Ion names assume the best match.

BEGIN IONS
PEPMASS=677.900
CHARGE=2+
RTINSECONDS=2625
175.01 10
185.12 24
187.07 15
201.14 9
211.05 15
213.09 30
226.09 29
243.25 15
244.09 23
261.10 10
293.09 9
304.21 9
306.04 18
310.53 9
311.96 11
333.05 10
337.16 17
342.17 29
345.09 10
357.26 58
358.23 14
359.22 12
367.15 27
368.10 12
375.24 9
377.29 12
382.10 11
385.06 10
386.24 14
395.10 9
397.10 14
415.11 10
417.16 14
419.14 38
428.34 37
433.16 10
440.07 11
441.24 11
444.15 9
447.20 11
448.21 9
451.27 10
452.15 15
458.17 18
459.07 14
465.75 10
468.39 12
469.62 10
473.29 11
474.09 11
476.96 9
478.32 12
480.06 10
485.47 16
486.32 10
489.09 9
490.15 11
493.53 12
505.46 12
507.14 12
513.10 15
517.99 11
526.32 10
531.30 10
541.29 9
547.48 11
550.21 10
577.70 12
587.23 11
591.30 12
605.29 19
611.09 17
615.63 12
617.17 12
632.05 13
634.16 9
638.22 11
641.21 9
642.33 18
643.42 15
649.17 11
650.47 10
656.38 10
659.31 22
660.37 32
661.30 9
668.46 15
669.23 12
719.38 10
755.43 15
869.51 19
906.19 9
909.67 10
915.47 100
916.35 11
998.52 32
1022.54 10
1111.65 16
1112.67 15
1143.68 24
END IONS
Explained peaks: 226.09 b2-H2O; 244.09 b2; 357.26 y3; 358.23 y3 iso1; 428.34 y4; 541.29 y5; 642.33 y6; 755.43 y7; 869.51 y8; 998.52 y9; 1111.65 y10
Proposed peptide: (carb)-TVLENLTLAPIK
Match confidence: leaning, 80%
Neutral mass: 1353.785 Da

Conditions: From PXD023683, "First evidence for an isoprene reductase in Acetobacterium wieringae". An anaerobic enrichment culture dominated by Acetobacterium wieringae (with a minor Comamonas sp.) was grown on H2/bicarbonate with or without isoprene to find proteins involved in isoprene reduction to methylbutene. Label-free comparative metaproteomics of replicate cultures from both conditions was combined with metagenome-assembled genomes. Experimental condition: organism: enrichment culture (Acetobacterium wieringae and Comamonas sp.); material: cells; medium: H2/bicarbonate minimal medium; treatment: no isoprene; time: 10 days. The peptides come from proteins digested with trypsin. The instrument was Orbitrap Fusion Lumos, and the fragmentation method was HCD. Low-resolution MS/MS; allow 0.5 m/z on fragment masses.